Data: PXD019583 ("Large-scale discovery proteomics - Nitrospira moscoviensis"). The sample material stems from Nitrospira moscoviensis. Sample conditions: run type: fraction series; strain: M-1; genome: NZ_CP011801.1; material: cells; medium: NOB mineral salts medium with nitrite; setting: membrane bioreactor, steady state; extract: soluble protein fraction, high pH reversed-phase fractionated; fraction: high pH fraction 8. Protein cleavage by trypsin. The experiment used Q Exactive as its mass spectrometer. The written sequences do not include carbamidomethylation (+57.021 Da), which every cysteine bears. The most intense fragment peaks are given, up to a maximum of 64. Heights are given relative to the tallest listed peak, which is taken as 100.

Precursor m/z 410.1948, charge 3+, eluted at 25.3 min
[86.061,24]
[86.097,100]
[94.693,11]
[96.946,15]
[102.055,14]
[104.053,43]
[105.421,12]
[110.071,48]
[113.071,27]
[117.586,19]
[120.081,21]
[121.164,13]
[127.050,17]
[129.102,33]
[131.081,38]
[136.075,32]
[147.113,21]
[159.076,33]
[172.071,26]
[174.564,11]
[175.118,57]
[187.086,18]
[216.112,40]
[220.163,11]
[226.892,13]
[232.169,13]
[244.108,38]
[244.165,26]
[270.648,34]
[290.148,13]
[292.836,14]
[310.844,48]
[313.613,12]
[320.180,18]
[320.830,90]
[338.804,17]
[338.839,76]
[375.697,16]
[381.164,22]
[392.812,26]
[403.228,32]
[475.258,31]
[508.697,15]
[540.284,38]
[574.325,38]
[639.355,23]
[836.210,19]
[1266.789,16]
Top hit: GTGNMEVHLDR - 99%
Elemental formula: C49H81N17O18S; Monoisotopic mass: 1227.5666 Da; Explained intensity: 37%; Bonds covered: 6 of 10; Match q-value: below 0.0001; Precursor neutral mass: 1227.563 Da
Peak labels:
  86.097 imm. L/I
  102.055 imm. E
  104.053 imm. M
  110.071 imm. H
  131.081 a2
  159.076 b2
  175.118 y1
  270.648 y4^2
  290.148 y2
  320.180 y5^2
  375.697 y6-H2O^2
  403.228 y3
  540.284 y4
  639.355 y5